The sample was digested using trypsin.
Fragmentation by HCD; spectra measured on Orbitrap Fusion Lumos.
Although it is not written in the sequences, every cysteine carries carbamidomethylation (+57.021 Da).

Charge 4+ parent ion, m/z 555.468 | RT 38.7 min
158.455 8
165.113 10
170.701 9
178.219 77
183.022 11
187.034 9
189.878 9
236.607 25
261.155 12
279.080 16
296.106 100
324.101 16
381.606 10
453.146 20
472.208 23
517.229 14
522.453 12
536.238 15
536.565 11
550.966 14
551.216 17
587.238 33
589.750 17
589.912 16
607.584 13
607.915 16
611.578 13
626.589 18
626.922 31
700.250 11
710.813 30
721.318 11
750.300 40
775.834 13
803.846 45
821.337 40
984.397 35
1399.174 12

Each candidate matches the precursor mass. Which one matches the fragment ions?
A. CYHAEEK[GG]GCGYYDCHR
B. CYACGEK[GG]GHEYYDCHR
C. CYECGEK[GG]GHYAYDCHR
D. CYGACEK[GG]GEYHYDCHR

CYECGEK[GG]GHYAYDCHR (C).

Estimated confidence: high, 99%
Assignments:
* 236.607 = y3 2+
* 296.106 = a2
* 324.101 = b2
* 453.146 = b3
* 472.208 = y3
* 517.229 = y11 3+
* 536.238 = y12 3+
* 550.966 = prec-H2O 4+
* 551.216 = prec-NH3 4+
* 587.238 = y4
* 589.750 = y9 2+
* 710.813 = y10 2+
* 750.300 = y5
* 803.846 = y12 2+
* 821.337 = y6
* 984.397 = y7